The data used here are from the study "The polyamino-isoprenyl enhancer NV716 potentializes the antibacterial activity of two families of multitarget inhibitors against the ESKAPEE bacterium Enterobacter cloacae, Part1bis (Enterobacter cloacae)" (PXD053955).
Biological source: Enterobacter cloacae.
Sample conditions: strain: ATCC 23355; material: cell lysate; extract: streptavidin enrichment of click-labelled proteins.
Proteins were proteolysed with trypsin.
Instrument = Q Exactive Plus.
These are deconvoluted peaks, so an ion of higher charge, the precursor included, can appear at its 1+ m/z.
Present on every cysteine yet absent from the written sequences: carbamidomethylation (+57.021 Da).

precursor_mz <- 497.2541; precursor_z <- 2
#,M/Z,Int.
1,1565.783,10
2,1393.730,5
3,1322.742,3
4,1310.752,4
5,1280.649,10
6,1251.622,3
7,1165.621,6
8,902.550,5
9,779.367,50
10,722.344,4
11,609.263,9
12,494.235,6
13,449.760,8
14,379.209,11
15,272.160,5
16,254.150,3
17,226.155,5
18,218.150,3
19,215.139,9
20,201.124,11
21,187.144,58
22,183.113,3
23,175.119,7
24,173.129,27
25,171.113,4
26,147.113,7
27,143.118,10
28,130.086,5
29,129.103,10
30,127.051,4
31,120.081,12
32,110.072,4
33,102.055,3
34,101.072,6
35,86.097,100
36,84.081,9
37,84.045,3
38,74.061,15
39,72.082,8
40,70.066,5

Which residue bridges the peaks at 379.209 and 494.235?
A difference of 115.026 is observed; it matches aspartate (D), residue mass 115.027.

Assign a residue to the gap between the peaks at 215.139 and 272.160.
Measured gap 57.021 versus residue mass 57.021: a match to glycine (G).

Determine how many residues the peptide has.
It has 9 residues.

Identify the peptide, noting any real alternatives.
TLGLDDFGR - confident, 99%

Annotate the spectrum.
a1+ (74.06), imm L/I (86.10), imm F (120.08), LG-CO internal (143.12), LG internal (171.11), y1+ (175.12), a2+ (187.14), b2+ (215.14), b3-H2O+ (254.15), b3+ (272.16), y3+ (379.21), y4+ (494.24), y5+ (609.26), y6+ (722.34), y7+ (779.37)